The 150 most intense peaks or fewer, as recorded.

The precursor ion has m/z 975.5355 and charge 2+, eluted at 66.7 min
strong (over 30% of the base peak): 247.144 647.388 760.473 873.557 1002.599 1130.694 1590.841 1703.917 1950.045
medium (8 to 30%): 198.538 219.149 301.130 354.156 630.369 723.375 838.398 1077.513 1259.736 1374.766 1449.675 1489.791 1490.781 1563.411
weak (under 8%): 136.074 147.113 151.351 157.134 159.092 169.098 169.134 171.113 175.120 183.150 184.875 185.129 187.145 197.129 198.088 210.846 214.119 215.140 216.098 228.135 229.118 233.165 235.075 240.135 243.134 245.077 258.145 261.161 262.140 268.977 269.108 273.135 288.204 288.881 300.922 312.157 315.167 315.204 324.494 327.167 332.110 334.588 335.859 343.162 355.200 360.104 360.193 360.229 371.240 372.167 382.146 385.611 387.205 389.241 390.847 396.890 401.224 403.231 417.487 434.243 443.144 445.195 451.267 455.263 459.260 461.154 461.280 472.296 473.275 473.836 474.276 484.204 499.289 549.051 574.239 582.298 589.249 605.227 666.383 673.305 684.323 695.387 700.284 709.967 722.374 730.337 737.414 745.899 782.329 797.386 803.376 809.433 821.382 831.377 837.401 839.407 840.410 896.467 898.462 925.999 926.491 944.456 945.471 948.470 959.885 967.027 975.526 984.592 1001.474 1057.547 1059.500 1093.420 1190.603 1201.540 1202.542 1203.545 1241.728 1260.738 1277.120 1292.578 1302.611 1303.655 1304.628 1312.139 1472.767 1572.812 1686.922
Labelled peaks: imm(Y) 136.07; internal PV-CO 169.13; y1 175.12; internal IT-CO 187.15; internal PV 197.13; internal IT 215.14; a2 219.15; internal FI-CO 233.17; internal EK-H2O 240.14; internal EL 243.13; internal DE 245.08; b2 247.14; internal EK 258.15; internal FI 261.16; y2 288.20; internal TDD 332.11; internal DDE 360.10; internal PVY 360.19; b3 360.23; y3-NH3 434.24; internal ITDD 445.20; y3 451.27; internal TDDE 461.15; b4 461.28; internal LPVY 473.28; internal LPVY 13C 474.28; y10++ 630.37; y5 647.39; y6 760.47; y7 873.56; y15++ 926.00; b8 948.47; parent-NH3++ 967.03; y8-H2O 984.59; y8 1002.60; b9-H2O 1059.50; b9 1077.51; y9 1130.69; b10 1190.60; y10-H2O 1241.73; y10 1259.74; y10 13C 1260.74; y11 1374.77; y12-NH3 1472.77; y12 1489.79; y12 13C 1490.78; y13 1590.84; y14 1703.92
Possible identities: {"VFITDDEKELLPVYLR": 0.99}
Mods: none | Molecular formula: C91H144N20O27 | Bond coverage: 14 of 15 | Protein match: Chaperone protein HtpG (htpG, A0AAE6M825) | Protein positions: 316-331 | Stretches of unproven order: P12-V13

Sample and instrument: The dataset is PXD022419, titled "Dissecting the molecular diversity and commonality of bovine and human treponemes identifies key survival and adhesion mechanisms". The sample: organism: Treponema phagedenis; material: cell pellet. Digestion: trypsin. MS used: Q Exactive.